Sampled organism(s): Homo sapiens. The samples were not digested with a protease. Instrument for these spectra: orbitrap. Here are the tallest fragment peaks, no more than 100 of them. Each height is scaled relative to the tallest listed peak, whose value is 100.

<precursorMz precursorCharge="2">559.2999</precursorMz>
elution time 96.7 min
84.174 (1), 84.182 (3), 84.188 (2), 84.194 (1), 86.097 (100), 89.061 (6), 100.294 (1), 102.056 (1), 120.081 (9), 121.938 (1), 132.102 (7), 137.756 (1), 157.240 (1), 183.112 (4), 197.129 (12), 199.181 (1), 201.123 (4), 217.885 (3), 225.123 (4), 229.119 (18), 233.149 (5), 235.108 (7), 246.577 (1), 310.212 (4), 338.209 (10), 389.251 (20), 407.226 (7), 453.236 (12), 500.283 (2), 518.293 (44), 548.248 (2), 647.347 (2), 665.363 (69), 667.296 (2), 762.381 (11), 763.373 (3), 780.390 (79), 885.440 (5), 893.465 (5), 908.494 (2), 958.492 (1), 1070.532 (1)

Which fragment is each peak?
y1 (132.102) | y2 (233.149) | y3 (389.251) | y4 (518.293) | y5 (665.363) | y6 (780.390) | y7 (893.465) | b2 (225.123) | b3 (338.209) | b4 (453.236) | b7 (885.440) | y4-18 (500.283) | y5-18 (647.347) | y6-18 (762.381) | a2 (197.129) | a3 (310.212) | int(LD-28) (201.123) | int(LD) (229.119) | int(DFER) (548.248) | imm(L/I) (86.097) | imm(E) (102.056) | imm(F) (120.081)

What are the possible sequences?
(-17.03)-QLLDFERTL
Assignment confidence: 0.99
Other candidates: none in contention

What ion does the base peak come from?
The peak at m/z 86.097 comes from imm(L/I), that is, the immonium ion of leucine or isoleucine.